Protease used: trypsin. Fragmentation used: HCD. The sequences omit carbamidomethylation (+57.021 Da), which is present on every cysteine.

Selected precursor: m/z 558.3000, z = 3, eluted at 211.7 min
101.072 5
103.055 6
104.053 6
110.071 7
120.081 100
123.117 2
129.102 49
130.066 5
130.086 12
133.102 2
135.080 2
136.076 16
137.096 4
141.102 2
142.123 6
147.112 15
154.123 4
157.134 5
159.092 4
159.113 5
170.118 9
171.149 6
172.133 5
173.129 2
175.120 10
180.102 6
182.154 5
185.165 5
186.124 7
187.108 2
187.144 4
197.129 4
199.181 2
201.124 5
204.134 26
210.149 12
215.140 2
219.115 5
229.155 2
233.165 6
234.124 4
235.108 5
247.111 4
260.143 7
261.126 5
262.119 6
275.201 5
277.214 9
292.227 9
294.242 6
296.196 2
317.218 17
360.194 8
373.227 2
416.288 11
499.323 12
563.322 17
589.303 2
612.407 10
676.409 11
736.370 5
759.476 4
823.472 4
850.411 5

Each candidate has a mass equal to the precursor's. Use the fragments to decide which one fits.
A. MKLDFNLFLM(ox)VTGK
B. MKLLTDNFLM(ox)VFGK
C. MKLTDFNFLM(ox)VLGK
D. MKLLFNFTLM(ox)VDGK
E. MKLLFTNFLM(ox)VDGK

Answer: C
Matching the b and y ions to the spectrum gives 4 for A, 4 for B, 13 for C, 4 for D and 4 for E.

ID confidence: 99%
Peaks accounted for: 104.053 (immonium M); 120.081 (immonium F); 129.102 (y1-H2O); 130.086 (y1-NH3); 147.112 (y1); 159.113 (y3²⁺); 186.124 (y2-H2O); 187.108 (y2-NH3); 187.144 (internal LT-CO); 197.129 (internal LT-H2O); 204.134 (y2); 215.140 (internal LT); 219.115 (internal M(ox)V-CO); 234.124 (internal FN-CO); 247.111 (internal M(ox)V); 260.143 (b2); 261.126 (internal LM(ox)); 262.119 (internal FN); 317.218 (y3); 360.194 (internal LM(ox)V); 373.227 (b3); 416.288 (y4); 499.323 (y5-CH4SO); 563.322 (y5); 589.303 (b5); 612.407 (y6-CH4SO); 676.409 (y6); 736.370 (b6); 759.476 (y7-CH4SO); 823.472 (y7); 850.411 (b7)